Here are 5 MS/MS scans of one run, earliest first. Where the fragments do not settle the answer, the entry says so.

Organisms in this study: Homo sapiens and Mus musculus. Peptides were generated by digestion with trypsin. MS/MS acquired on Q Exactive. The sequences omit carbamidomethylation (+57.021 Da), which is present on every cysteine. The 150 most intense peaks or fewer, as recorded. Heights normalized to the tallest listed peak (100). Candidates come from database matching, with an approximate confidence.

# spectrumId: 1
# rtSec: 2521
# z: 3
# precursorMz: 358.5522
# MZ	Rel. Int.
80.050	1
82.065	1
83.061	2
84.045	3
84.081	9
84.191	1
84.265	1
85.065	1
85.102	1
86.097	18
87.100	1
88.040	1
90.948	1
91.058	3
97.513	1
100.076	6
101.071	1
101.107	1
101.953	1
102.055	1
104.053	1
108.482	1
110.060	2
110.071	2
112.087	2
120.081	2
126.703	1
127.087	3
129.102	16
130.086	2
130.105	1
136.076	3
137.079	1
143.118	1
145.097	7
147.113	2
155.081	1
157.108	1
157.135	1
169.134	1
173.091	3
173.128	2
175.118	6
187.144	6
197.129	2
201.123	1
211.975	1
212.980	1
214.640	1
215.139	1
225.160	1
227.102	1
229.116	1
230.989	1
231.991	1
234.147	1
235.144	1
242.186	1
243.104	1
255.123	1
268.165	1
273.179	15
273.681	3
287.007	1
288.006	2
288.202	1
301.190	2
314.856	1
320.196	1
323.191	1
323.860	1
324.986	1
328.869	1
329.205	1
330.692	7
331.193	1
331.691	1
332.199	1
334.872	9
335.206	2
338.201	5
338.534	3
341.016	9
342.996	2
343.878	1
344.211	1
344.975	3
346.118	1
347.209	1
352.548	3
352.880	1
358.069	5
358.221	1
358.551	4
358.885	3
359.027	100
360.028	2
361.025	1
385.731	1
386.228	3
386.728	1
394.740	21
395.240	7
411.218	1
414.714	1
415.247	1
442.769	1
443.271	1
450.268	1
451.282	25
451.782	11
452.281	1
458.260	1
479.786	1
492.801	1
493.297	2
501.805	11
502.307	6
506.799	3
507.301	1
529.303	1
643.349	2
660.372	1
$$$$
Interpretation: TALKDTLRR
Match probability: 0.40
Could also be: TALDKTLRR - 0.35
The order of two neighbouring residues is in doubt.
Explained peaks (first sequence): 175.12 y1; 273.18 y4++; 660.37 y5; 330.69 y5++; 394.74 y6++; 451.28 y7++; 301.19 y7+++; 173.09 b2; 450.27 b8++; 157.11 y1-H2O; 643.35 y5-NH3; 385.73 y6-H2O++; 386.23 y6-NH3++; 442.77 y7-NH3++; 155.08 b2-H2O; 268.17 b3-H2O; 145.10 a2; 352.55 precursor-H2O+++; 358.55 precursor+++; 187.14 int. TL-CO; 197.13 int. TL-H2O; 215.14 int. TL; 242.19 int. LK; 458.26 int. LKDT; 84.08 imm. K-NH3; 86.10 imm. L/I; 88.04 imm. D; 101.11 imm. K; 112.09 imm. R-NH3; 87.10 imm. L/I M+1; 273.68 y4++ M+1; 331.19 y5++ M+1; 352.88 precursor-H2O+++ M+1; 358.89 precursor+++ M+1; 386.73 y6-NH3++ M+1; 395.24 y6++ M+1; 443.27 y7-NH3++ M+1; 451.78 y7++ M+1; 452.28 y7++ M+2

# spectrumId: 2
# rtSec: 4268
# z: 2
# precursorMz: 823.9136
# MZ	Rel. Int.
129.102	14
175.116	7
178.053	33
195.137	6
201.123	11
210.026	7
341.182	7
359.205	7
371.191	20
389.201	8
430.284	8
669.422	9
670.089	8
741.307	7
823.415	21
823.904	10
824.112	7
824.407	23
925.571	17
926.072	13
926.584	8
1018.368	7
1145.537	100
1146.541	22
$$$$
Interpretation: LSSTLPSSVCQQPSR
Match probability: 0.90
Could also be: -
Modified residues: only the fixed ones | Calculated mass: 1645.8094 Da | Protein match: Centrosomal protein of 152 kDa (CEP152, O94986)
Explained peaks: 175.12 y1; 359.21 y3; 1145.54 y10; 201.12 b2; 389.20 b4; 371.19 b4-H2O; 823.90 precursor++; 1146.54 y10 M+1

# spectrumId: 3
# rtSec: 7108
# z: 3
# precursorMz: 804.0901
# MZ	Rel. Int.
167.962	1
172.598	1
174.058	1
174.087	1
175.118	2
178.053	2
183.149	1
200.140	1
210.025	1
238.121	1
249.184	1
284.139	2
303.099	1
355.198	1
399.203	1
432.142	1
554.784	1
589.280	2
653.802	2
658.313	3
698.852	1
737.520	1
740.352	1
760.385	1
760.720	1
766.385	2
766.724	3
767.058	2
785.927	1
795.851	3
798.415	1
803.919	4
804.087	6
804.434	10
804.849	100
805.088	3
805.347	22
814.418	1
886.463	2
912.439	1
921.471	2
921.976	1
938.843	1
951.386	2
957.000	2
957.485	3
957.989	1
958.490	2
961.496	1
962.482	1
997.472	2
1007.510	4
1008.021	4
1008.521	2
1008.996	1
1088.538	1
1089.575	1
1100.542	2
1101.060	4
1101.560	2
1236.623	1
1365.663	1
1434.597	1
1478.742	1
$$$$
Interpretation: IPWTAASSQLKEHFAQFGHVR
Match probability: 0.90
Could also be: -
Modified residues: none | Calculated mass: 2409.2342 Da | Protein match: SRA stem-loop-interacting RNA-binding protein, mitochondrial (SLIRP, Q9GZT3)
Explained peaks: 175.12 y1; 961.50 y8; 921.47 y16++; 957.00 y17++; 1007.51 y18++; 1100.54 y19++; 766.39 y20+++; 814.42 b8; 399.20 y7-NH3++; 183.15 a2; 798.42 precursor-NH3+++; 804.09 precursor+++; 766.72 y20+++ M+1; 767.06 y20+++ M+2; 921.98 y16++ M+1

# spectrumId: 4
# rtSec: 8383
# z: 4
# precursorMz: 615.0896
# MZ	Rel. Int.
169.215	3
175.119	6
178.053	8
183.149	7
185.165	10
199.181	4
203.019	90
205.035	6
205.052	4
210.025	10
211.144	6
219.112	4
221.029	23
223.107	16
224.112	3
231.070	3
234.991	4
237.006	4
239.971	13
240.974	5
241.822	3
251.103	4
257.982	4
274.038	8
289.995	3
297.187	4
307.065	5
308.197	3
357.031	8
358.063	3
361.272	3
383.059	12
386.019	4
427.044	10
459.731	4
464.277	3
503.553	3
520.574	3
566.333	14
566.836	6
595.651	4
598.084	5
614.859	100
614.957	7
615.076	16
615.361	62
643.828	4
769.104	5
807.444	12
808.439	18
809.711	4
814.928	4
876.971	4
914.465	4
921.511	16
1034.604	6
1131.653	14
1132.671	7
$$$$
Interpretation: no confident match

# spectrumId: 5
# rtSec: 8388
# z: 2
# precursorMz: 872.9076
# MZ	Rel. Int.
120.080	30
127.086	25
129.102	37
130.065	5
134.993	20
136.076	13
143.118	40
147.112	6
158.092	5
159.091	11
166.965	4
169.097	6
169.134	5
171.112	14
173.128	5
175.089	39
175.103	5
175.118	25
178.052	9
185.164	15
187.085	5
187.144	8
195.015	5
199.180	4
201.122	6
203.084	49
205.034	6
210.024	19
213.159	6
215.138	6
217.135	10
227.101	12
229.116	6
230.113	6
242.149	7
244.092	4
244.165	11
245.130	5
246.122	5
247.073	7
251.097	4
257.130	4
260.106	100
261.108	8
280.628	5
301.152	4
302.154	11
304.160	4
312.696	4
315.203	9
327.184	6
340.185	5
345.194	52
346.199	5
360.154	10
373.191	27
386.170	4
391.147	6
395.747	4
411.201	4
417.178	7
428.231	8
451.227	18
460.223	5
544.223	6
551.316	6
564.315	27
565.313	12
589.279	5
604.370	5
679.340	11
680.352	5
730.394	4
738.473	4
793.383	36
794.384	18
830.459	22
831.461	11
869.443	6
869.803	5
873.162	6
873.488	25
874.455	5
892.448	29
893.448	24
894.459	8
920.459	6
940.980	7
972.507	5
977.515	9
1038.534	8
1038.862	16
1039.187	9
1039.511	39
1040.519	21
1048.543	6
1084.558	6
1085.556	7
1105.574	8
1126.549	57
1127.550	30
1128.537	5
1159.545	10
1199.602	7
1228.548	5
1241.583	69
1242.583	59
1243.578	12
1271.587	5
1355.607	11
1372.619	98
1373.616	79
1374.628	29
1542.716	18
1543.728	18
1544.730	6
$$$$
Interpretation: none found